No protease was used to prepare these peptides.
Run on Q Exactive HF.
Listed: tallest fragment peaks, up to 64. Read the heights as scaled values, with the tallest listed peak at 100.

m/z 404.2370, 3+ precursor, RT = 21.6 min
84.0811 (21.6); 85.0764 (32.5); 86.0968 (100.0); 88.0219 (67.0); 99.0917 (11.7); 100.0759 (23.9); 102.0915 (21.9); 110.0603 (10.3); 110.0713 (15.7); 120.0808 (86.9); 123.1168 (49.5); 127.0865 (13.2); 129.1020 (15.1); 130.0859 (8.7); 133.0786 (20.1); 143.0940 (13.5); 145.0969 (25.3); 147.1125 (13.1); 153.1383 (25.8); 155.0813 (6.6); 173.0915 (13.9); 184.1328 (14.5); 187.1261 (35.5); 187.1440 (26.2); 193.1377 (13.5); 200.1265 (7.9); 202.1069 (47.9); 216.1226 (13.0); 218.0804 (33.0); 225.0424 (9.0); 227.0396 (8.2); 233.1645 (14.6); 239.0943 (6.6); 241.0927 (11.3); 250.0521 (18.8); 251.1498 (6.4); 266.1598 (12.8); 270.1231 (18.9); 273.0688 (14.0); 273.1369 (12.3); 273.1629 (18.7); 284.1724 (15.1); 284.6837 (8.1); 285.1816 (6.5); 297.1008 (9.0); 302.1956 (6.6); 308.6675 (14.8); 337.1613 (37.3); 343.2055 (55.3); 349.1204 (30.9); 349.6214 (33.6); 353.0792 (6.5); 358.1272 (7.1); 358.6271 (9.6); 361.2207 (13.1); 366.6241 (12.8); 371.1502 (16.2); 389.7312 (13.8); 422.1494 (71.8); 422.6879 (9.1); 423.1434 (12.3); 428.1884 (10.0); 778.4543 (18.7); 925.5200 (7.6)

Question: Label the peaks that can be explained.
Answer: [(147.1125, "y1 +K"), (284.1724, "y2 +H"), (361.2207, "y6++"), (778.4543, "y7 +G"), (389.7312, "y7++"), (925.5200, "y8 +F"), (173.0915, "b2 +AT"), (129.1020, "y1-H2O"), (130.0859, "y1-NH3"), (266.1598, "y2-H2O"), (155.0813, "b2-H2O"), (145.0969, "a2"), (84.0811, "imm K-NH3"), (86.0968, "imm L/I"), (110.0713, "imm H"), (120.0808, "imm F")]

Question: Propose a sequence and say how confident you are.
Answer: ATIFGPNLLHK [99%]